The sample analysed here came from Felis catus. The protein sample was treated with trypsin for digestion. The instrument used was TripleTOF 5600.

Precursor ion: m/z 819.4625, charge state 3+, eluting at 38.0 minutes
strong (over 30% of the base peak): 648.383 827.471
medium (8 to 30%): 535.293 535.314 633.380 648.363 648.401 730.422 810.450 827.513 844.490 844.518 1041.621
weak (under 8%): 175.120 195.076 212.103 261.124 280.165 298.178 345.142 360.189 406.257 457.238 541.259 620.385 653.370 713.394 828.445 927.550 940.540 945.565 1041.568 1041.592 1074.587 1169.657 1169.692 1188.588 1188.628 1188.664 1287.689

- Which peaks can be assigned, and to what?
  175.120 [y1 +R]; 633.380 [y5]; 730.422 [y6 +P]; 827.471 [y7 +P]; 940.540 [y8 +I]; 1041.621 [y9 +T]; 1169.657 [y10 +Q]; 406.257 [b1 +[iTRAQ8plex]-T]; 535.293 [b2 +E]; 648.383 [b3 +L]; 844.518 [b5 +PV]; 945.565 [b6 +T]; 1074.587 [b7 +E]; 1188.628 [b8 +N]; 1287.689 [b9 +V]; 713.394 [y6-17]; 810.450 [y7-17]; 927.550 [b6-18]; 620.385 [a3]; 360.189 [internal PYV]; 457.238 [internal PPYV]; 541.259 [internal PVTEN]

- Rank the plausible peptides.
  1. [iTRAQ8plex]-TELPVTENVQTIPPPYVVR, probability 0.99